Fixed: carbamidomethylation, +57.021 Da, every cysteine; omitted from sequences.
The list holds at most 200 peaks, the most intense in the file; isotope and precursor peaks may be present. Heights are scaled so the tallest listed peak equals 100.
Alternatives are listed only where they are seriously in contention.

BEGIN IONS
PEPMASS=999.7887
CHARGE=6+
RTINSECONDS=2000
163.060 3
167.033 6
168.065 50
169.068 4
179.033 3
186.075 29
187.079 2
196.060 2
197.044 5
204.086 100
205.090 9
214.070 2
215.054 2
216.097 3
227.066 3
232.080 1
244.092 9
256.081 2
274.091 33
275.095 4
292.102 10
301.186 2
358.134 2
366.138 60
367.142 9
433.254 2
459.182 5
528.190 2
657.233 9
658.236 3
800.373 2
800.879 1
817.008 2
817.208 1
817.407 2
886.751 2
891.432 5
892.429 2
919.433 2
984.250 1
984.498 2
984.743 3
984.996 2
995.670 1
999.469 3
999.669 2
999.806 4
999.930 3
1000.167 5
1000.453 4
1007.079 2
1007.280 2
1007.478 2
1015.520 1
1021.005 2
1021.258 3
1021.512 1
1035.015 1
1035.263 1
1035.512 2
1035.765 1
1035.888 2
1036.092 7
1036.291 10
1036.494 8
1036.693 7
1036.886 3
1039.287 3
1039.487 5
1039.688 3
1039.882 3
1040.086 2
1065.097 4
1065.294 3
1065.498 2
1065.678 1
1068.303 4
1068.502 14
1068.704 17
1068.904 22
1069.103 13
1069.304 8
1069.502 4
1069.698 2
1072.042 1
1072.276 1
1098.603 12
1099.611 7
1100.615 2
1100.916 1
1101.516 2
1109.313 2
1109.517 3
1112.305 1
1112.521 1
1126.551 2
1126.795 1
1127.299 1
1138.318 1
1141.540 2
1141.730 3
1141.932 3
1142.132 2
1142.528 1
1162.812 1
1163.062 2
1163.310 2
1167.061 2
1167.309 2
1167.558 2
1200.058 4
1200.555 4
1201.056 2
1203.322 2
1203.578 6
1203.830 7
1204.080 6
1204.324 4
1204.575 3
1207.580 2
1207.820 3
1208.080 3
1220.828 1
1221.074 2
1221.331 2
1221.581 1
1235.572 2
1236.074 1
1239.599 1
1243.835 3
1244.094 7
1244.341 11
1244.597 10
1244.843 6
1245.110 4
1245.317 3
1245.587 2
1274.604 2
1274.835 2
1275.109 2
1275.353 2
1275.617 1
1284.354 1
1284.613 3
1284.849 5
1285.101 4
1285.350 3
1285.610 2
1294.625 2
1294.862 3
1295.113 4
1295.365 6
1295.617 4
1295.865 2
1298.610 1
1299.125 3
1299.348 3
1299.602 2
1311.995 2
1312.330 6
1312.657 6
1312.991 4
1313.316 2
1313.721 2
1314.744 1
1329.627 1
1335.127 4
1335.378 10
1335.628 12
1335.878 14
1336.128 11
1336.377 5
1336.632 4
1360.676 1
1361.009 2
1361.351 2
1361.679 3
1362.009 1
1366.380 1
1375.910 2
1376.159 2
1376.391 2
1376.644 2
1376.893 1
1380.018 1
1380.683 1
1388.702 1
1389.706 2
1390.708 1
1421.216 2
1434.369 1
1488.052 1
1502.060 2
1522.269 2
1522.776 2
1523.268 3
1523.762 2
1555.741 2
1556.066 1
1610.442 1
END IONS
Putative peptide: not identified
Measured neutral mass: 5992.689 Da

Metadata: Digestion protease: trypsin. Peptide fragmentation: HCD.